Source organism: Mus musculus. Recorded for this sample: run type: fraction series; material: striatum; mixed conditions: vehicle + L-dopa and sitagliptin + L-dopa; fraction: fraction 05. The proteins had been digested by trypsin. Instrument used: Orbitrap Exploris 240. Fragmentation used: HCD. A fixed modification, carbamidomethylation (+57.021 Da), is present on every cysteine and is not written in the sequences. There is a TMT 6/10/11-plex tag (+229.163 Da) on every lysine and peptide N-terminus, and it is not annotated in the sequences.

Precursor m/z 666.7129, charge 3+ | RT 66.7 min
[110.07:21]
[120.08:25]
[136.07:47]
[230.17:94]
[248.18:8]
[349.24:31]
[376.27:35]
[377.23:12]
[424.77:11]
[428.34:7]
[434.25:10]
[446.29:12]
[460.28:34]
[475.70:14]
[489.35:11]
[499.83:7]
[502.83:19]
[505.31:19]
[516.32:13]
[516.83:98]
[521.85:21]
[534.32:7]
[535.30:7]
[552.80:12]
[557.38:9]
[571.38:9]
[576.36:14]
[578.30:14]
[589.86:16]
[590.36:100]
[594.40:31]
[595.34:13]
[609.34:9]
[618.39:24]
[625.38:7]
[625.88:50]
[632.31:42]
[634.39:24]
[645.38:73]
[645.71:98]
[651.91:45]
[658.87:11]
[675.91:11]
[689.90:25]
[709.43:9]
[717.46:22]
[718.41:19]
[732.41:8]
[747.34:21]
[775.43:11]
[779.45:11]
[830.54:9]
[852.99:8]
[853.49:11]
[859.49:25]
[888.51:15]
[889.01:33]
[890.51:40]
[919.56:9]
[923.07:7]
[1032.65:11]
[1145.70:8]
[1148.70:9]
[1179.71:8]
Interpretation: FGM[+15.9949]N[+0.9840]DKIVIEK - confident, 99%
Modifications: oxidation on M3 and deamidation on N4 | Formula: C82[13C]12H155N16[15N]3O25S | Calculated monoisotopic mass: 1997.1476 Da | Precursor mass error: -15.4 ppm | Backbone bonds with an ion: 10 of 10 | From protein: AP-2 complex subunit mu (Ap2m1, P84091) | Location: 214-224 | Precursor neutral mass: 1997.117 Da | Residues whose order the peaks leave open: none
Annotated peaks: {"120.08": "immonium F", "230.17": "tag ion", "349.24": "a1", "376.27": "y1", "377.23": "b1", "434.25": "b2", "505.31": "y2", "594.40": "y6^2", "618.39": "y3", "632.31": "b4-CH4SO", "645.38": "p-CH4SO^3", "645.71": "p-CH4SO^3 isotope", "651.91": "y7^2", "709.43": "y8^2", "717.46": "y4", "747.34": "b5-CH4SO", "830.54": "y5"}